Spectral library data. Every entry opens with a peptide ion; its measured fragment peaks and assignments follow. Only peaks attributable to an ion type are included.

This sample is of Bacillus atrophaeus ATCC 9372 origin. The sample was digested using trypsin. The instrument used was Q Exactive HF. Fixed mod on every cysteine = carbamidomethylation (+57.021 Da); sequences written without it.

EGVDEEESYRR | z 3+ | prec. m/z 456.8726
102.055 | 5 a_1
112.087 | 4 R-NH3 immonium
136.076 | 7 Y immonium
169.061 | 10 b_2-H2O
175.119 | 15 y_1
187.071 | 4 b_2
217.082 | 4 internal ES
245.077 | 6 internal DE
268.129 | 5 b_3-H2O
291.161 | 9 y_4++
355.683 | 12 y_5++
383.156 | 4 b_4-H2O
411.197 | 7 y_6-H2O++
420.203 | 30 y_6++
475.719 | 30 y_7-H2O++
477.253 | 4 y_3-NH3
484.724 | 55 y_7++
533.235 | 14 y_8-H2O++
533.729 | 10 y_8-NH3++
542.237 | 100 y_8++
564.288 | 4 y_4-NH3
582.767 | 4 y_9-H2O++
591.771 | 9 y_9++
620.287 | 10 y_10++
693.331 | 3 y_5-NH3
Match confidence: 99%